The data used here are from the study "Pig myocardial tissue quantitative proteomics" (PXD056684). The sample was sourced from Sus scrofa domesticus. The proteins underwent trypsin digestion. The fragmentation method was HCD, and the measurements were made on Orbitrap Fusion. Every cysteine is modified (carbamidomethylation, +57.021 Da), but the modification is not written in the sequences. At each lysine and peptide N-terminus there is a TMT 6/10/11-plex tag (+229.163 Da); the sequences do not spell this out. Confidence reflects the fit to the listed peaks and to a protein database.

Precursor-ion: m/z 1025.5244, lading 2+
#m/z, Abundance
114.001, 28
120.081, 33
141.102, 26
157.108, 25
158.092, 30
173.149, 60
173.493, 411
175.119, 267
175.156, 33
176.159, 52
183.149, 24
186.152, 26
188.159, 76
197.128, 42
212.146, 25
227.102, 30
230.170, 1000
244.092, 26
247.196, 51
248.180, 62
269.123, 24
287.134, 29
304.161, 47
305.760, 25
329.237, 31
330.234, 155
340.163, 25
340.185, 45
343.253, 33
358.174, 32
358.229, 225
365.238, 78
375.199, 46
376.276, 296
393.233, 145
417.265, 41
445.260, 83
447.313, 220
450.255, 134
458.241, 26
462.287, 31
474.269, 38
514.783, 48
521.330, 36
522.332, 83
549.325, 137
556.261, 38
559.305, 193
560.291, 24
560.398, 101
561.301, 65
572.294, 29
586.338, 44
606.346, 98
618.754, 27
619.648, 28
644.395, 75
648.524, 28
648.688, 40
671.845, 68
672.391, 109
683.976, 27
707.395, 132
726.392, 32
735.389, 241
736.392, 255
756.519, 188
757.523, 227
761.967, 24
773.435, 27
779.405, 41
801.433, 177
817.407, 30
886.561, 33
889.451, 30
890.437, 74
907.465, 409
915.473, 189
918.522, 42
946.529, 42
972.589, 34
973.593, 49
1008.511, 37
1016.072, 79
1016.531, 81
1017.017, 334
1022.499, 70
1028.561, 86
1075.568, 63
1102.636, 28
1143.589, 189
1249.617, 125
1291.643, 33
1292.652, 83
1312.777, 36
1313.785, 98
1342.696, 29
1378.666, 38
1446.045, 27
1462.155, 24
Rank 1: QSNLENLDQAFSVAER
Estimated confidence: very high, 99%
PTMs: only the fixed ones | Chemical formula: C84[13C]4H141N24[15N]O31 | Calculated monoisotopic mass: 2049.0330 Da | Intensity explained: 48% | Bonds covered: 15 of 15 | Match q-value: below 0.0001 | Precursor neutral mass: 2049.034 Da | Order taken from the database: none
Explained peaks: 120.081 imm(F); 157.108 y1-H2O; 158.092 y1-NH3; 175.119 y1; 230.170 intact tag; 287.134 y2-NH3; 304.161 y2; 330.234 a1; 358.174 y3-NH3; 358.229 b1; 375.199 y3; 417.265 a2; 445.260 b2; 474.269 y4; 559.305 b3; 561.301 y5; 644.395 a4; 672.391 b4; 773.435 a5; 779.405 y7; 801.433 b5; 889.451 y8-H2O; 890.437 y8-NH3; 907.465 y8; 915.473 b6; 1016.531 precursor-H2O 2+; 1017.017 precursor-NH3 2+; 1022.499 y9; 1028.561 b7; 1143.589 b8; 1249.617 y11; 1342.696 b10; 1378.666 y12